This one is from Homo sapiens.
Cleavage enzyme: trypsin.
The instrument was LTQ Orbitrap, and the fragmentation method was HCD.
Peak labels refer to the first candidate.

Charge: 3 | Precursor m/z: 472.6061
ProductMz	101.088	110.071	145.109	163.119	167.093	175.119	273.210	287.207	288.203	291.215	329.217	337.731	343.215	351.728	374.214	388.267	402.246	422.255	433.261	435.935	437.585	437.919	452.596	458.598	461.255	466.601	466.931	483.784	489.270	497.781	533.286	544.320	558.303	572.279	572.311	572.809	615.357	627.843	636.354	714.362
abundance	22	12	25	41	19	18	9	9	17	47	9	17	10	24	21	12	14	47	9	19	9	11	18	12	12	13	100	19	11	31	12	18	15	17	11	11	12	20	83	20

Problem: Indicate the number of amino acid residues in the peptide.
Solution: 7 amino acid residues.

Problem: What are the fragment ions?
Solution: 466.931 [parent-NH3(3+)], 291.215 [y1], 422.255 [y2], 497.781 [b5(2+)], 145.109 [intact tag], 351.728 [b3(2+)], 714.362 [y4], 558.303 [y6(2+)], 402.246 [int K[+144.1021]E], 466.601 [parent-H2O(3+)], 533.286 [y3-H2O], 489.270 [b5-NH3(2+)], 343.215 [b3-NH3(2+)], 433.261 [b4(2+)], 287.207 [b2(2+)]

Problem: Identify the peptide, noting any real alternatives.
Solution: [+144.1021]-RK[+144.1021]EYEMK[+144.1021]
ID confidence: confident